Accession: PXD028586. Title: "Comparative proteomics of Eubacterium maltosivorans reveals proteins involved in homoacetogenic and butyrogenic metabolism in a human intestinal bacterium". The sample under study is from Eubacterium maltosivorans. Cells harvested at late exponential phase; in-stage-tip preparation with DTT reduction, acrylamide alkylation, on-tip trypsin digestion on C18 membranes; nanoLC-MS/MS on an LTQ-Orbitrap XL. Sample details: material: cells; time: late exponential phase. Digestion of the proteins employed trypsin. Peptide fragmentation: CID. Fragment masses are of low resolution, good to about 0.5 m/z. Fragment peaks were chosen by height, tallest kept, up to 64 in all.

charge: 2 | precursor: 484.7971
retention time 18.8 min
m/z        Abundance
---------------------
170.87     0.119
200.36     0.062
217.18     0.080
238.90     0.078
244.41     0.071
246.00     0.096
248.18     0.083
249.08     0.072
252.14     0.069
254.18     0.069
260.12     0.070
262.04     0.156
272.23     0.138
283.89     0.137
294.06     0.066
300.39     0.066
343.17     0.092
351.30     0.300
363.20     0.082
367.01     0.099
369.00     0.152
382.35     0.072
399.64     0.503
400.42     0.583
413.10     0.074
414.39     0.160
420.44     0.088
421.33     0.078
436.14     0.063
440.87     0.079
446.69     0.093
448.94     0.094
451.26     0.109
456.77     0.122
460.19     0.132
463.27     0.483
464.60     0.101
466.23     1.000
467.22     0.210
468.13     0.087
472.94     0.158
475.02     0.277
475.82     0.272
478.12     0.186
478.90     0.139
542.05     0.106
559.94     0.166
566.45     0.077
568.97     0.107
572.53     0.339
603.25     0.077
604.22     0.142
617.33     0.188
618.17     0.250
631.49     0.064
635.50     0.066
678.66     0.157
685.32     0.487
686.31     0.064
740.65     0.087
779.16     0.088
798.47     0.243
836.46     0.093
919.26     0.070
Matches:
1. AVIIGDPRK	confident, 98%
Modified residues: none
Chemical formula: C43H77N13O12
Theoretical neutral mass: 967.5815 Da
Bond coverage: 4 of 8
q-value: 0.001
Protein's organism: Eubacterium maltosivorans
Fragment matches: 170.87 is b2, 343.17 is y6++, 382.35 is y3-H2O, 399.64 is y7++, 400.42 is y3, 436.14 is b5-H2O, 572.53 is y5, 685.32 is y6, 686.31 is y6 isotope, 798.47 is y7